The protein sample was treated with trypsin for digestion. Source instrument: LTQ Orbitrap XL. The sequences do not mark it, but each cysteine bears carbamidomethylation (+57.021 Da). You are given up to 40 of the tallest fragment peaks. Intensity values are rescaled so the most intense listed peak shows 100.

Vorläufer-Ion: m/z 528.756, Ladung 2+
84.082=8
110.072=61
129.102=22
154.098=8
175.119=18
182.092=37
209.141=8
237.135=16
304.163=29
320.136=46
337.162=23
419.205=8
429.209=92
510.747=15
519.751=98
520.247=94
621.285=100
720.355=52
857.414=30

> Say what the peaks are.
175.119 -> y1+, 304.163 -> y2+, 621.285 -> y5+, 720.355 -> y6+, 857.414 -> y7+, 429.209 -> y7++, 337.162 -> b3+, 182.092 -> b2-H2O+, 320.136 -> b3-NH3+, 419.205 -> b4-NH3+, 519.751 -> prec-H2O++, 520.247 -> prec-NH3++, 209.141 -> int HV-CO, 237.135 -> int HV, 110.072 -> Imm-H

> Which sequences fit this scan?
QAHVSTEER 99%